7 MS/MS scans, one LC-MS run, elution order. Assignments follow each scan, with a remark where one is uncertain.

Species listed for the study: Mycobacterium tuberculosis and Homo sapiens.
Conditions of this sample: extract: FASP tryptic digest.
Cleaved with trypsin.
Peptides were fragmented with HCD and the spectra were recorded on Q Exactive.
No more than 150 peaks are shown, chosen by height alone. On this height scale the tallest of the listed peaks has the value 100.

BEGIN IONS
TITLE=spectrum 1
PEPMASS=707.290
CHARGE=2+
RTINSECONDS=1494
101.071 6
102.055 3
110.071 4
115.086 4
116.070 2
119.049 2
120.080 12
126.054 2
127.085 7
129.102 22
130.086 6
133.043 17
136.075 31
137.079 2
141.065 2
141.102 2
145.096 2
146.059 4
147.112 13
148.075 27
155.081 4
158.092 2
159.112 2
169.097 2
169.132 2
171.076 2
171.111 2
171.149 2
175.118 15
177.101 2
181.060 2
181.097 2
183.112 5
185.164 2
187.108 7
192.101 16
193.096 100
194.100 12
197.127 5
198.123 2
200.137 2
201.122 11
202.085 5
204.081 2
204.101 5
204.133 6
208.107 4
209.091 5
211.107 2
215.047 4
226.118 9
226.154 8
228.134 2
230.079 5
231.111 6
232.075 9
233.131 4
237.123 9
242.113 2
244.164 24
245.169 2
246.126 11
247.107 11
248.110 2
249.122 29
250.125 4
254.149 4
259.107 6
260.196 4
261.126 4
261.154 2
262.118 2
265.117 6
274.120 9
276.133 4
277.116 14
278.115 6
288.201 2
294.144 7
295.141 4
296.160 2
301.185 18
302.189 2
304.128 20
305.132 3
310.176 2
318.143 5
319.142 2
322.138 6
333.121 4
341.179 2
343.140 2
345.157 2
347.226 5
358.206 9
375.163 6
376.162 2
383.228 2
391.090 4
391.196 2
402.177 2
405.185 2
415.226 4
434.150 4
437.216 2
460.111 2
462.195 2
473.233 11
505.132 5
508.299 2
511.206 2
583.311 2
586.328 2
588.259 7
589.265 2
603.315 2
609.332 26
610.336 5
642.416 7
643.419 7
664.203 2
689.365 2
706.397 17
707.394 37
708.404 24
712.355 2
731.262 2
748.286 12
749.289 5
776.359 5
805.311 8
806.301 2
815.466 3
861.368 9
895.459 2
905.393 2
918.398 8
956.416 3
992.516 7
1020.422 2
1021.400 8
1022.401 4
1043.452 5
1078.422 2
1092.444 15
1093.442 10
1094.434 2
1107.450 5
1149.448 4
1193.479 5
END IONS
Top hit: no peptide assigned

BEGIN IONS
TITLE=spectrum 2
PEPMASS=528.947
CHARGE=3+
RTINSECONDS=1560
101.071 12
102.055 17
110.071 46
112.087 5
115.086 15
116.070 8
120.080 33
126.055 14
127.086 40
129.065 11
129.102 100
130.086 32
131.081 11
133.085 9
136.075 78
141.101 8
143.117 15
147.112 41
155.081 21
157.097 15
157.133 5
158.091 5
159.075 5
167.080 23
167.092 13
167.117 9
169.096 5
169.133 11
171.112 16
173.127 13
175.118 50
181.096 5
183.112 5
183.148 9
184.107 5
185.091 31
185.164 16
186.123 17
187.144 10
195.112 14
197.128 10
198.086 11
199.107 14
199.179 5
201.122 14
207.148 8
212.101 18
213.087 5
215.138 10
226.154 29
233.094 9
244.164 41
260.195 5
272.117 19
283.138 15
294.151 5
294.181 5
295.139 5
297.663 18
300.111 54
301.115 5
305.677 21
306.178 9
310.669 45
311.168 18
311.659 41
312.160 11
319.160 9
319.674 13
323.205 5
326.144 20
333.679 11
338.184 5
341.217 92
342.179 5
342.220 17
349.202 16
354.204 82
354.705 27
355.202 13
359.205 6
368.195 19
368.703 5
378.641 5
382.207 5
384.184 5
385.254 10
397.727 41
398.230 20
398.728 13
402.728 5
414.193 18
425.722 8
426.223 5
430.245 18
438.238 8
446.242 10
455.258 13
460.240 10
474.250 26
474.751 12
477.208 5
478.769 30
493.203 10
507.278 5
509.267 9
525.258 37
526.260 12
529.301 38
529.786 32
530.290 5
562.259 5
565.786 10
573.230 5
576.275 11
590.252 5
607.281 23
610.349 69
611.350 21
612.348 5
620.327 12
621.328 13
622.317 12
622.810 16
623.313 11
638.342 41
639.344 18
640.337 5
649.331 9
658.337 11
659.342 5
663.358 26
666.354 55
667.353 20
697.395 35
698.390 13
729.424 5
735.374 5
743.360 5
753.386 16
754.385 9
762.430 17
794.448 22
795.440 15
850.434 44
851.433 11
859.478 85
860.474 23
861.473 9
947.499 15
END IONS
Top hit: C(+39.99)RPKLPPSPNNPPK
Chance of being right: 75%
Interpreted peaks: 147.112 is y1; 244.164 is y2; 341.217 is y3; 171.112 is y3++; 455.258 is y4; 666.354 is y6; 333.679 is y6++; 753.386 is y7; 850.434 is y8; 425.722 is y8++; 474.250 is y9++; 300.111 is b2; 525.258 is b4; 638.342 is b5; 319.674 is b5++; 460.240 is b8++; 565.786 is b10++; 622.810 is b11++; 129.102 is y1-H2O; 130.086 is y1-NH3; 226.154 is y2-H2O; 323.205 is y3-H2O; 649.331 is y6-NH3; 735.374 is y7-H2O; 368.195 is y7-H2O++; 620.327 is b5-H2O; 310.669 is b5-H2O++; 272.117 is a2; 610.349 is a5; 326.144 is internal PNN; 607.281 is internal PPSPNN; 112.087 is R-NH3 immonium; 301.115 is b2 13C; 311.168 is b5-H2O++ 13C; 342.220 is y3 13C; 426.223 is y8++ 13C; 474.751 is y9++ 13C; 526.260 is b4 13C; 611.350 is a5 13C; 612.348 is a5 13C2; 623.313 is b11++ 13C; 639.344 is b5 13C; 667.353 is y6 13C; 754.385 is y7 13C; 851.433 is y8 13C

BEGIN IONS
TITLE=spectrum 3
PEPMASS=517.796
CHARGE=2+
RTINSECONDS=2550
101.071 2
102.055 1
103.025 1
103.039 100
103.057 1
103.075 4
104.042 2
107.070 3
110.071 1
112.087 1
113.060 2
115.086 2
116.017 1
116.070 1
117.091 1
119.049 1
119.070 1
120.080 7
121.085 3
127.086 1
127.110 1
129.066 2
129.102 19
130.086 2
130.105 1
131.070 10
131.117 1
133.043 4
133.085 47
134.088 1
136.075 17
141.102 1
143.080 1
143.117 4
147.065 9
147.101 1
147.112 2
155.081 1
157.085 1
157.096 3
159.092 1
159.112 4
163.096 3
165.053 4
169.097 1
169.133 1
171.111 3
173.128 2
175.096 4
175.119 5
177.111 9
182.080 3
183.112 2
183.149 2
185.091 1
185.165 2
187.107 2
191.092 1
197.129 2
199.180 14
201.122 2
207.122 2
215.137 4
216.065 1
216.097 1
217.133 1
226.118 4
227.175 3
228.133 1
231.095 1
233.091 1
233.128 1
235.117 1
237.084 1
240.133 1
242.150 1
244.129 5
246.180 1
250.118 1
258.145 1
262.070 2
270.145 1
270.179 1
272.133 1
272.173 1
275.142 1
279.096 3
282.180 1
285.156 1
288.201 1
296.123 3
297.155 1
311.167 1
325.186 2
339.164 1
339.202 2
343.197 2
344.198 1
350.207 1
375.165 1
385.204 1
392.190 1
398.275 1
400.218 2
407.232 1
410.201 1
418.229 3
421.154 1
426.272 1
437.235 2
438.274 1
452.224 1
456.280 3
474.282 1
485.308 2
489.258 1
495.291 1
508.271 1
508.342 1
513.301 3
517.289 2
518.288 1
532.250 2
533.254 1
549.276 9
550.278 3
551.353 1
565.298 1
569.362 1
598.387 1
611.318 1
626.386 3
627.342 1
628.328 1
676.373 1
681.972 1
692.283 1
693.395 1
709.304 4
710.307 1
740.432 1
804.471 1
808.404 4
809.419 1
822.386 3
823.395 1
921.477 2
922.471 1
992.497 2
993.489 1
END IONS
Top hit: ILDKVGINY
Chance of being right: 60%
Interpreted peaks: 182.080 is y1; 296.123 is y2; 565.298 is y5; 693.395 is y6; 227.175 is b2; 569.362 is b5; 626.386 is b6; 279.096 is y2-NH3; 551.353 is b5-H2O; 199.180 is a2; 598.387 is a6; 136.075 is Y immonium

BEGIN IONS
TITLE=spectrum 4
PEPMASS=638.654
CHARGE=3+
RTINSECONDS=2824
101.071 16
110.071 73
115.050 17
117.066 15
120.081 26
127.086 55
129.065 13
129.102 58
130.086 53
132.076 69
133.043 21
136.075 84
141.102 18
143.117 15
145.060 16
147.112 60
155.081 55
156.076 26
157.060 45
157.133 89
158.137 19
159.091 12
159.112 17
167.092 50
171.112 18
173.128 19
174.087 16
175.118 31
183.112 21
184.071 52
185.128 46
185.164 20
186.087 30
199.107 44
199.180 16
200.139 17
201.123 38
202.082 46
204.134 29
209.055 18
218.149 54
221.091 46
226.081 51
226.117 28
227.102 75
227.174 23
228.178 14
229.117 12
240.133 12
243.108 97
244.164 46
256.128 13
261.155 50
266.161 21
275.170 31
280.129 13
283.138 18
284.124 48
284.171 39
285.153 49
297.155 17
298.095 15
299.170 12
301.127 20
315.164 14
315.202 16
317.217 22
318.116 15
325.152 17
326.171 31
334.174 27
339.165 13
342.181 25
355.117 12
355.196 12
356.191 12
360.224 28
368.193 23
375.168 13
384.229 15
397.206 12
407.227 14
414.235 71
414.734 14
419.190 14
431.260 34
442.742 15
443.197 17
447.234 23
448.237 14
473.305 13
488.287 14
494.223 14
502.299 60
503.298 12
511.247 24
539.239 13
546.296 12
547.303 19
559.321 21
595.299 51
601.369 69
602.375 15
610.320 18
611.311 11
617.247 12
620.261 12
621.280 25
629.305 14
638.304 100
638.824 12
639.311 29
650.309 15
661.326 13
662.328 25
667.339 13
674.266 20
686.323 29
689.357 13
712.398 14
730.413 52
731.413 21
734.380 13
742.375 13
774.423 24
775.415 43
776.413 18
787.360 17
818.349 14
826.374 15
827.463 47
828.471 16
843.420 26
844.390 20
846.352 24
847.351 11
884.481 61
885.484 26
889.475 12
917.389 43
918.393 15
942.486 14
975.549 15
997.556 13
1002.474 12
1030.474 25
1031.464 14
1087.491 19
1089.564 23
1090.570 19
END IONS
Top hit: (+57.02)-GSVTFHC(+57.02)ALGPEVANVAK
Chance of being right: 80%
Other contenders: GSVTFH(+57.02)C(+57.02)ALGPEVANVAK, 5%
Interpreted peaks (best match): 147.112 is y1; 218.149 is y2; 317.217 is y3; 159.112 is y3++; 431.260 is y4; 502.299 is y5; 601.369 is y6; 730.413 is y7; 827.463 is y8; 414.235 is y8++; 884.481 is y9; 442.742 is y9++; 997.556 is y10; 115.050 is b1; 202.082 is b2; 686.323 is b6; 846.352 is b7; 917.389 is b8; 1030.474 is b9; 1087.491 is b10; 129.102 is y1-H2O; 130.086 is y1-NH3; 200.139 is y2-H2O; 201.123 is y2-NH3; 712.398 is y7-H2O; 184.071 is b2-H2O; 283.138 is b3-H2O; 174.087 is a2; 1002.474 is a9; 284.124 is internal GPE; 285.153 is internal VAN; 326.171 is internal PEV; 356.191 is internal ANVA; 397.206 is internal LGPE; 511.247 is internal PEVAN; 610.320 is internal PEVANV; 110.071 is H immonium; 120.081 is F immonium; 133.043 is C(cam) immonium; 414.734 is y8++ 13C; 503.298 is y5 13C; 602.375 is y6 13C; 731.413 is y7 13C; 828.471 is y8 13C; 847.351 is b7 13C; 885.484 is y9 13C; 918.393 is b8 13C

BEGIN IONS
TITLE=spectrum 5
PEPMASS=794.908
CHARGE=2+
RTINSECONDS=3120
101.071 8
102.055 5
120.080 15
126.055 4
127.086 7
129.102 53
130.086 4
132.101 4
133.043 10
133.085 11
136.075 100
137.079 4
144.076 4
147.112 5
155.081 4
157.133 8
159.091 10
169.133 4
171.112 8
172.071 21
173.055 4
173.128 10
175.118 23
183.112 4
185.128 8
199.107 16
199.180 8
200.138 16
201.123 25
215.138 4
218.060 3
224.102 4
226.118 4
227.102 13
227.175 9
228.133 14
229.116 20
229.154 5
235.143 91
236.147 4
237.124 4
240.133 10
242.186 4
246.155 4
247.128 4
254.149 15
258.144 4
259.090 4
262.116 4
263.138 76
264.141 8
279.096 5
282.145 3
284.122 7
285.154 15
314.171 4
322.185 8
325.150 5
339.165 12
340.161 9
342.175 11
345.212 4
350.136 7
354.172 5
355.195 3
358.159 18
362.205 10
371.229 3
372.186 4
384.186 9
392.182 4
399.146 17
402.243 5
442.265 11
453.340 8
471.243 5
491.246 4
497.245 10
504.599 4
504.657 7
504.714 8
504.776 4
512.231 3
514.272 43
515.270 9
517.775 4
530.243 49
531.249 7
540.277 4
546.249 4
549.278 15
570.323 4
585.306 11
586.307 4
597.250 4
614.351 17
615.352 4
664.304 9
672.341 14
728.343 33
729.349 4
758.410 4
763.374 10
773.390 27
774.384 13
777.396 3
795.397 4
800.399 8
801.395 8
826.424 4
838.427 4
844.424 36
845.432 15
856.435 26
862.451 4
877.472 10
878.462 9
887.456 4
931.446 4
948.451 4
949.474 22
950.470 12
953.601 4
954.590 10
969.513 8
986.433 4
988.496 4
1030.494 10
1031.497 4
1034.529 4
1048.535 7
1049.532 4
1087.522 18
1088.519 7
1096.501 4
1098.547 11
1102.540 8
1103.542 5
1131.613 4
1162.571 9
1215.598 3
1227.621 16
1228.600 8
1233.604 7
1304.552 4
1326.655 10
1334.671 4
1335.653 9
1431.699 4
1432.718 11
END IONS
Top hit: VYVEELKPTPEGDL
Chance of being right: 99%
Share of listed intensity explained: 35% | Backbone bonds with an ion: 9 of 13 | Stretches of unproven order: V1-Y2, P8-T9, P10-G12
Interpreted peaks: 132.101 is y1; 247.128 is y2; 530.243 is y5; 728.343 is y7; 856.435 is y8; 969.513 is y9; 1098.547 is y10; 1227.621 is y11; 1326.655 is y12; 263.138 is b2; 362.205 is b3; 491.246 is b4; 229.116 is y2-H2O; 512.231 is y5-H2O; 838.427 is y8-H2O; 471.243 is b8-NH3++; 235.143 is a2; 284.122 is internal PEG; 358.159 is internal VEE; 371.229 is internal ELK; 392.182 is internal YVE; 399.146 is internal PEGD; 597.250 is internal PTPEGD; 102.055 is E immonium; 136.075 is Y immonium; 137.079 is Y immonium 13C; 236.147 is a2 13C; 264.141 is b2 13C; 531.249 is y5 13C; 729.349 is y7 13C

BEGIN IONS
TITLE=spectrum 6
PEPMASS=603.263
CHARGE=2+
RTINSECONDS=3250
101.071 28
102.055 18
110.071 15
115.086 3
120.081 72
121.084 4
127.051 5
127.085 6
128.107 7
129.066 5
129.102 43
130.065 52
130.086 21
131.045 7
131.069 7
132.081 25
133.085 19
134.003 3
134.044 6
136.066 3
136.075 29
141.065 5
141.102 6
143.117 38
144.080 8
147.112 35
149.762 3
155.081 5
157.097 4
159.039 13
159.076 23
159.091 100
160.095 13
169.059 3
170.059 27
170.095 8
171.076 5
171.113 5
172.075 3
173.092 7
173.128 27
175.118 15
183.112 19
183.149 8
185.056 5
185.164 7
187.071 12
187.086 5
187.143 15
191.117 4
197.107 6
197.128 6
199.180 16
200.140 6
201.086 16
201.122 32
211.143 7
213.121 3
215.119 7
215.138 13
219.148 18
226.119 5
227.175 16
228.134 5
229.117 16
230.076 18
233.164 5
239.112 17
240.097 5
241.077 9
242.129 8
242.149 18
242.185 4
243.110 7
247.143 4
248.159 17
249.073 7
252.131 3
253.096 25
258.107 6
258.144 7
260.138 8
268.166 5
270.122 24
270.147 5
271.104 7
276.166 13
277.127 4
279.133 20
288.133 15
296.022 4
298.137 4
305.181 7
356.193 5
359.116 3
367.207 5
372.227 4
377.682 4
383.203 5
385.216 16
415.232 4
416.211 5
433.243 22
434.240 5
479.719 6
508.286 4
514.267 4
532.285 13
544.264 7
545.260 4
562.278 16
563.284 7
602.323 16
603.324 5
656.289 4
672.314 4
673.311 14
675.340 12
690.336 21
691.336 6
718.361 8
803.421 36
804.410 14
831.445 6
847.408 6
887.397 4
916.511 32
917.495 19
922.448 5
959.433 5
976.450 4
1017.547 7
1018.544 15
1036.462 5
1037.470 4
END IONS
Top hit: (+43.01)-DAEEWFHTK
Chance of being right: 70%
Interpreted peaks: 147.112 is y1; 248.159 is y2; 385.216 is y3; 532.285 is y4; 718.361 is y5; 847.408 is y6; 976.450 is y7; 159.039 is b1; 230.076 is b2; 359.116 is b3; 129.102 is y1-H2O; 130.086 is y1-NH3; 367.207 is y3-H2O; 479.719 is y7-H2O++; 131.045 is a1; 102.055 is E immonium; 110.071 is H immonium; 120.081 is F immonium; 159.091 is W immonium; 121.084 is F immonium 13C; 160.095 is W immonium 13C

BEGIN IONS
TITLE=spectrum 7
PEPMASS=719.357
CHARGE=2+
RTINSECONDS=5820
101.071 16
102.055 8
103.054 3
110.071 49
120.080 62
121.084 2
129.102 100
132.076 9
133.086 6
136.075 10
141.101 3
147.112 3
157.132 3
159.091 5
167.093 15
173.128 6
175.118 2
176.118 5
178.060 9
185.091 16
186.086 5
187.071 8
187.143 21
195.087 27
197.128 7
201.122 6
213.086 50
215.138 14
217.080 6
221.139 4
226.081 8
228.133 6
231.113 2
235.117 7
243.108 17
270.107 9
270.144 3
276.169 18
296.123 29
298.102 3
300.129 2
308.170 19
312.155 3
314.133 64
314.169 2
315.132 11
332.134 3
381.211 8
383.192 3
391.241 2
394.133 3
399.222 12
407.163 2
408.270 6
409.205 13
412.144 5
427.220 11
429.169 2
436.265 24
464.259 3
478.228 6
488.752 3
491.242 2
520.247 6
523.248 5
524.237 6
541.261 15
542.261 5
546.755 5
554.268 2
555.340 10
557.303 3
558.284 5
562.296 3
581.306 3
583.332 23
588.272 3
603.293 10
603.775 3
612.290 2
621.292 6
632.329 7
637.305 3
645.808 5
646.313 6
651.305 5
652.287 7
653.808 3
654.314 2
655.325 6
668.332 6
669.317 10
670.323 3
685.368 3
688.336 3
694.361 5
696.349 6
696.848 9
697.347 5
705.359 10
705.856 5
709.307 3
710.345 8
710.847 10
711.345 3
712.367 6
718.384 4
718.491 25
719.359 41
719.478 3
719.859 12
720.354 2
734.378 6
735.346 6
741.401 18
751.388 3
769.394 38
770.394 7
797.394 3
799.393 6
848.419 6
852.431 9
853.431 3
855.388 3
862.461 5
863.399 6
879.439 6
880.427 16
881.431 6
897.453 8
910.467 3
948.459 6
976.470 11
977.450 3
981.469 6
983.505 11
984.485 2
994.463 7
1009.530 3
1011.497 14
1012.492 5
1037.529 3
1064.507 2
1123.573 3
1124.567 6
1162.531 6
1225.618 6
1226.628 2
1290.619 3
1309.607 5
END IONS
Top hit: not identified